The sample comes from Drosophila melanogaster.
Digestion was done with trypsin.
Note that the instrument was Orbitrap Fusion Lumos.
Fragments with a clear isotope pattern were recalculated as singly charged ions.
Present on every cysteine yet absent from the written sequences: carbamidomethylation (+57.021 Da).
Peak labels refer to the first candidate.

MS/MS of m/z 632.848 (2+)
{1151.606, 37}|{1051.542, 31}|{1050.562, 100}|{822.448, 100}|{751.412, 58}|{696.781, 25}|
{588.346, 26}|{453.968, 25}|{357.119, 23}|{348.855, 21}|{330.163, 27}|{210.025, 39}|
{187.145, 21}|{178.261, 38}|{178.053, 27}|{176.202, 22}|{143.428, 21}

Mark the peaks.
588.35: y5 | 751.41: y6 | 822.45: y7 | 1050.56: y9 | 1151.61: y10 | 330.16: b3 | 187.15: a2

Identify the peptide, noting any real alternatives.
  ITDIAYSQVVR | 0.99

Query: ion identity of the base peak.
Ion: y7. m/z: 822.448. Corresponds to the last 7 residues (AYSQVVR), charge 1+.

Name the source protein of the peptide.
AFG3 like matrix AAA peptidase subunit 2, isoform A (Afg3l2, Q8T4G5), residues 671 to 681.

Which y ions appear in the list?
y5, y6, y7, y9 and y10.